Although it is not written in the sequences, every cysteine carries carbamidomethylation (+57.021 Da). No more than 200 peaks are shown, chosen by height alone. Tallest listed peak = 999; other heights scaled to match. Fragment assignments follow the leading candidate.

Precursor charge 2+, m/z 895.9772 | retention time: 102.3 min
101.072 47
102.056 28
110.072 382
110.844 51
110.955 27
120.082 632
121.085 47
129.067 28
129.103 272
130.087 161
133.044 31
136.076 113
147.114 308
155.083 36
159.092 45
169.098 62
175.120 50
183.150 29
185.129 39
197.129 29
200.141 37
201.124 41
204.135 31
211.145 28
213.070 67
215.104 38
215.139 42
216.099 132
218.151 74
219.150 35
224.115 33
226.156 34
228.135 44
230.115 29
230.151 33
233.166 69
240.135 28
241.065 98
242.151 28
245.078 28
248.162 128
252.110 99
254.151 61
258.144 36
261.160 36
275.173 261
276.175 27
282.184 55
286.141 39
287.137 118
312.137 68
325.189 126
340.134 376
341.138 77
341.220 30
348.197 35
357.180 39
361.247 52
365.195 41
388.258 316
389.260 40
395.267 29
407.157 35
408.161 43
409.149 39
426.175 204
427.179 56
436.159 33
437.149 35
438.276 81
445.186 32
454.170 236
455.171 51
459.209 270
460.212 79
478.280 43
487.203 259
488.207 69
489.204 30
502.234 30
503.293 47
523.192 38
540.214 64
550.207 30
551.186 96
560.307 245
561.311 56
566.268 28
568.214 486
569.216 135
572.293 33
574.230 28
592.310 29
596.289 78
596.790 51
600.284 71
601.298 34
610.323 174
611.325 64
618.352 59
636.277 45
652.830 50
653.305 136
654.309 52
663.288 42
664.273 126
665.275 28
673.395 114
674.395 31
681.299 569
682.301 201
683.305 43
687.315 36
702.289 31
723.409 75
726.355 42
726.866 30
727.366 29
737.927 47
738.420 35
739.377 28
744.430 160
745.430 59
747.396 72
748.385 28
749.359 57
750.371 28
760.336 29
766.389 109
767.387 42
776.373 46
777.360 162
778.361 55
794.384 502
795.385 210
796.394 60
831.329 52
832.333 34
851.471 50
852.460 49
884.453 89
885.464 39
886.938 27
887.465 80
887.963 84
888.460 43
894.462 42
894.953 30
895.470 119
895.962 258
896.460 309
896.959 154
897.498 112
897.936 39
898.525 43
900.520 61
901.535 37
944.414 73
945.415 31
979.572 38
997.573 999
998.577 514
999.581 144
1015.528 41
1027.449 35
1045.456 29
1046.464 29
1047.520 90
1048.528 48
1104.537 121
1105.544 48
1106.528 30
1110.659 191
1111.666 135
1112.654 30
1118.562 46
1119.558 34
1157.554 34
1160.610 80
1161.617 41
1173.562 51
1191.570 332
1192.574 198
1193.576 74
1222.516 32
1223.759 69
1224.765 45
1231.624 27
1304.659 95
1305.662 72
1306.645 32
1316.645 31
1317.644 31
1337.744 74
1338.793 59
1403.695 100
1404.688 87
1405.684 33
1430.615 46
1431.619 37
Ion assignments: 147.114 = y1+ +K, 218.151 = y2+ +A, 275.173 = y3+ +G, 388.258 = y4+ +I, 560.307 = y6+ +GD, 673.395 = y7+ +I, 744.430 = y8+ +A, 900.520 = y10+ +GV, 997.573 = y11+ +P, 1110.659 = y12+ +L, 737.927 = y15++ +HNL, 454.170 = b4+, 568.214 = b5+ +N, 681.299 = b6+ +L, 794.384 = b7+ +L, 1047.520 = b10+ +PGV, 1118.562 = b11+ +A, 1403.695 = b14+ +IGD, 129.103 = y1-H2O+, 130.087 = y1-NH3+, 200.141 = y2-H2O+, 201.124 = y2-NH3+, 258.144 = y3-NH3+, 436.159 = b4-H2O+, 550.207 = b5-H2O+, 551.186 = b5-NH3+, 663.288 = b6-H2O+, 664.273 = b6-NH3+, 776.373 = b7-H2O+, 777.360 = b7-NH3+, 426.175 = a4+, 653.305 = a6+, 766.389 = a7+, 887.465 = precursor-NH3++, 101.072 = internal GA-CO, 129.067 = internal GA, 155.083 = internal PG, 183.150 = internal LP-CO, 185.129 = internal AI, 211.145 = internal LP, 224.115 = internal NH-CO, 228.135 = internal NL, 242.151 = internal AIG, 252.110 = internal NH, 254.151 = internal PGV, 286.141 = internal IGD, 325.189 = internal PGVA, 341.220 = internal NLL, 357.180 = internal AIGD, 365.195 = internal HNL, 438.276 = internal NLLP, 478.280 = internal HNLL, 110.072 = imm H, 276.175 = y3+ isotope, 389.260 = y4+ isotope, 427.179 = a4+ isotope, 455.171 = b4+ isotope, 561.311 = y6+ isotope, 569.216 = b5+ isotope, 654.309 = a6+ isotope, 665.275 = b6-NH3+ isotope, 674.395 = y7+ isotope, 682.301 = b6+ isotope, 683.305 = b6+ 2nd isotope, 745.430 = y8+ isotope, 767.387 = a7+ isotope, 778.361 = b7-NH3+ isotope, 795.385 = b7+ isotope, 796.394 = b7+ 2nd isotope, 887.963 = precursor-NH3++ isotope, 888.460 = precursor-NH3++ 2nd isotope, 998.577 = y11+ isotope, 999.581 = y11+ 2nd isotope, 1048.528 = b10+ isotope, 1111.666 = y12+ isotope, 1119.558 = b11+ isotope, 1404.688 = b14+ isotope, 1405.684 = b14+ 2nd isotope
Likeliest peptide: DSNHNLLPGVAIGDIGAK
Conf.: firm, 99%
Mods: none
Elemental formula: C77H127N23O26
Calculated monoisotopic mass: 1789.9323 Da
Backbone bonds with an ion: 13 of 17
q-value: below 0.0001
Measured neutral mass: 1789.940 Da

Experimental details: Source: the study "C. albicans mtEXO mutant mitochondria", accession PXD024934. Sample source (organism): Candida albicans. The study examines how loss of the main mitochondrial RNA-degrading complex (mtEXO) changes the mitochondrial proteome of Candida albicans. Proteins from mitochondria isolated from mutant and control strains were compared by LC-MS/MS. Sample conditions: material: isolated mitochondria; extract: FASP trypsin digest. The peptides result from digestion with trypsin. Instrument: LTQ Orbitrap Elite; fragmentation: HCD.